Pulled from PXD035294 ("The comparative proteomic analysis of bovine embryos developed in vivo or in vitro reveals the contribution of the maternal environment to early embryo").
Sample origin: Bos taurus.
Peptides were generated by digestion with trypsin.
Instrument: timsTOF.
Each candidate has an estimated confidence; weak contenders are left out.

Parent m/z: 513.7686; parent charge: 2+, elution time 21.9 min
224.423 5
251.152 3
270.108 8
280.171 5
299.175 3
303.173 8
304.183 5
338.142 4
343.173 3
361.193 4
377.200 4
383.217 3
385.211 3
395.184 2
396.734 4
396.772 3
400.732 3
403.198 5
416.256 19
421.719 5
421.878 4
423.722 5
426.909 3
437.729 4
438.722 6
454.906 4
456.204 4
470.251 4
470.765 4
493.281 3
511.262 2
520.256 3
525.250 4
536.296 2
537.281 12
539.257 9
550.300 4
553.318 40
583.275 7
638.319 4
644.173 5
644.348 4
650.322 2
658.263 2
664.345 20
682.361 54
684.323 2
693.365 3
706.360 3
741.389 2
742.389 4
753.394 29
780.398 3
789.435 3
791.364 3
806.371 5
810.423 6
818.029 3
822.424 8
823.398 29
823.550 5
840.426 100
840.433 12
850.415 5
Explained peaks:
684.323  y6
840.433  y7 +R
470.251  y8++ +V
664.345  b6
822.424  y7-H2O
823.398  y7-NH3
Proposed peptides:
1. SVRFSSTSR: high, 90%
PTMs: none
Formula: C42H71N15O15
Explained intensity: 14%
Backbone bonds with an ion: 4 of 8
Order taken from the database: F4-S6, T7-R9